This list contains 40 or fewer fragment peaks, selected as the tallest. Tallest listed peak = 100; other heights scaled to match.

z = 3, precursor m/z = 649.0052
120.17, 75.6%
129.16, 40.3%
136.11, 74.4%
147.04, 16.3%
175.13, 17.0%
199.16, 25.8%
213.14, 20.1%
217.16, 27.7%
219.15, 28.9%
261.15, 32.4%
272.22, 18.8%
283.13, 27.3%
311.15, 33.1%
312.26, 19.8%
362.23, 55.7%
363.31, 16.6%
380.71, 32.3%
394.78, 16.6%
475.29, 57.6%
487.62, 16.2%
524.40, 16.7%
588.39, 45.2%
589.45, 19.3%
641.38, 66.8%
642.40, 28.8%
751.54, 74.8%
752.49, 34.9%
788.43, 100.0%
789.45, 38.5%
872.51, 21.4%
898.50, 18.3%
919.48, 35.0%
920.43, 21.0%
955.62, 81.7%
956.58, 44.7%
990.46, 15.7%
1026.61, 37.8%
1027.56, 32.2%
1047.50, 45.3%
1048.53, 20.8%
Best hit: QRLNEFMAGFYIITNK
ID confidence: high
Other contenders: none in contention
Modifications: none | Mass error: +0.5 ppm | Backbone bonds with an ion: 11 of 15 | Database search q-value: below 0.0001 | Measured neutral mass: 1943.994 Da
Matched peaks:
- 120.17: Imm-F
- 129.16: y1-H2O+
- 136.11: Imm-Y
- 147.04: y1+
- 261.15: y2+
- 362.23: y3+
- 363.31: y3+ isotope
- 394.78: b6++
- 475.29: y4+
- 524.40: b9++
- 588.39: y5+
- 589.45: y5+ isotope
- 641.38: b5+
- 642.40: b5+ isotope
- 751.54: y6+
- 752.49: y6+ isotope
- 788.43: b6+
- 789.45: b6+ isotope
- 898.50: y7+
- 919.48: b7+
- 920.43: b7+ isotope
- 955.62: y8+
- 956.58: y8+ isotope
- 990.46: b8+
- 1026.61: y9+
- 1047.50: b9+
- 1048.53: b9+ isotope

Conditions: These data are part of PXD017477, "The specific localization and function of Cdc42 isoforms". The material is from Homo sapiens. Experimental condition: strain: HEK; material: cell lysate; extract: GFP-Trap immunoprecipitation, on-bead trypsin/LysC digest; time: 2 days after transfection. Proteins were cut into peptides with trypsin. Mass spectrometer: Orbitrap Fusion. Fragmentation method: HCD. Low-resolution MS/MS; allow 0.5 m/z on fragment masses.